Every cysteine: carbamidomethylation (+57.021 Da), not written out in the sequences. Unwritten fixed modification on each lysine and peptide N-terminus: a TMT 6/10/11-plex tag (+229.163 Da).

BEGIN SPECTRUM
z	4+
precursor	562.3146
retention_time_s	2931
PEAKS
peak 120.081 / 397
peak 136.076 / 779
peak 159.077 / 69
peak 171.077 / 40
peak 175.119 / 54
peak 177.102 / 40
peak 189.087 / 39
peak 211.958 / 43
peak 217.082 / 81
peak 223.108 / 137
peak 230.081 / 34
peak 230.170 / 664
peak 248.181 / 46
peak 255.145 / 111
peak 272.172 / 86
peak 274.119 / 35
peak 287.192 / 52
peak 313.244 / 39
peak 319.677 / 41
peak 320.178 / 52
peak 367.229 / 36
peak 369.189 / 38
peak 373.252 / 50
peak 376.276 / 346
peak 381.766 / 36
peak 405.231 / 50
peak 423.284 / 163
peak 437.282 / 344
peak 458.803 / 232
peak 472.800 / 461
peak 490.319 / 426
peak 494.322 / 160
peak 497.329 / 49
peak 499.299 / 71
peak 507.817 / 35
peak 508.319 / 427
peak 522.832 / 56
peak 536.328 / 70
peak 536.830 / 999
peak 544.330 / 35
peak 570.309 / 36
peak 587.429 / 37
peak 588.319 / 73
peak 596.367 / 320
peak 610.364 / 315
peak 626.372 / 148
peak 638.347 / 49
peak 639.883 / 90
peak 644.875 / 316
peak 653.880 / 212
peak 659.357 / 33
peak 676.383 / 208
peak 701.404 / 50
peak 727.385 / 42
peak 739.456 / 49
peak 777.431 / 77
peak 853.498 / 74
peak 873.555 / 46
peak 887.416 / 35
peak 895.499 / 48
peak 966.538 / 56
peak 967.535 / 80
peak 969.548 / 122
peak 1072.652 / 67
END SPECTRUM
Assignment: KTGQAAGFSYTDANK, very high
Molecular formula: C91[13C]12H163N22[15N]3O30
Theoretical neutral mass: 2245.2311 Da
Precursor mass error: -0.8 ppm
Share of listed intensity explained: 68%
Bond coverage: 12 of 14
Protein's organism: Mus musculus
Precursor neutral mass: 2245.229 Da
Residues the ladder does not order: T2-G3, D12-A13
Fragment assignments: b7^2+ 536.830, Y immonium 136.076, cleaved tag 230.170, b5^2+ 472.800, b6^2+ 508.319, y2 490.319, F immonium 120.081, y1 376.276, b4^2+ 437.282, b9-H2O^2+ 644.875, b8^2+ 610.364, b9^2+ 653.880, y4 676.383, TD internal 217.082, y5 777.431, TG internal 159.077, b7 1072.652, b3^2+ 373.252, b4 873.555, TD-CO internal 189.087, b1 587.429, y3-NH3 544.330, y4-NH3 659.357

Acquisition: Organism(s): Mus musculus. Sample conditions: material: liver. Protease: trypsin. Instrument for these spectra: Q Exactive HF.